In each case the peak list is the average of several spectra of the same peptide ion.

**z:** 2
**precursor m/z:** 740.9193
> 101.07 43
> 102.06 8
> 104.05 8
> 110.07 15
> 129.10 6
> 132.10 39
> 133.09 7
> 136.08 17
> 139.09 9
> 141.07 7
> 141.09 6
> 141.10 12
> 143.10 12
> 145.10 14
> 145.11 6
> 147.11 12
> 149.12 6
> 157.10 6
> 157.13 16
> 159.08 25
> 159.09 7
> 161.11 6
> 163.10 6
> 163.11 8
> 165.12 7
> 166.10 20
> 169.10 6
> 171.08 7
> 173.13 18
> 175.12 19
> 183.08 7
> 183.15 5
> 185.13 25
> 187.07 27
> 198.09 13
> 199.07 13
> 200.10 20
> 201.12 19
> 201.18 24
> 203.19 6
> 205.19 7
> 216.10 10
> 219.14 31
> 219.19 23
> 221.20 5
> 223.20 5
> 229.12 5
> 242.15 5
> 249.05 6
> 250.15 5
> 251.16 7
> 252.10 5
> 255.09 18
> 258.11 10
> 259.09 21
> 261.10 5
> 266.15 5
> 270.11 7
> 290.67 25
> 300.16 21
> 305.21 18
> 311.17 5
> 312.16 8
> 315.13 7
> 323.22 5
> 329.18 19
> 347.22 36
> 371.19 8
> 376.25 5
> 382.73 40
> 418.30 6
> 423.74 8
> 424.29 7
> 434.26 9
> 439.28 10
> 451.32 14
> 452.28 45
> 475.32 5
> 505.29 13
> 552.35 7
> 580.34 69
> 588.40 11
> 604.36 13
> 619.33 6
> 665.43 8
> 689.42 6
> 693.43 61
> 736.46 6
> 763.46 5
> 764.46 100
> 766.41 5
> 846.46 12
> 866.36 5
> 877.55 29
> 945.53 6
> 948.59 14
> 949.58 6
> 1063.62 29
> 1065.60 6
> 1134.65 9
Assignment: [iTRAQ8plex]-FQLALADAQSL
Confidence in the match: near certain
Modifications: an iTRAQ 8-plex tag on the N-terminus; Chemical formula: C60[13C]7H109N16[15N]O20; Calculated mass: 1479.8240 Da; Bonds covered: 10 of 10; From protein: Chaperone protein ClpB (clpB, P63284); Protein positions: 10-20; Organism: Escherichia coli
Fragment ions:
b4: 764.46
b2: 580.34
b3: 693.43
b1: 452.28
imm. Q: 101.07
y1: 132.10
y2: 219.14
b5: 877.55
b7: 1063.62
internal LAD: 300.16
y2-H2O: 201.12
y3-H2O: 329.18
whole tag: 305.21
b6: 948.59
internal ADA: 258.11
b8: 1134.65
a3: 665.43
internal ALAD: 371.19
internal DAQ: 315.13
a1: 424.29
a2: 552.35
a4: 736.46

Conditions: Sample source (organism): Escherichia coli. For these spectra the fragmentation method was HCD.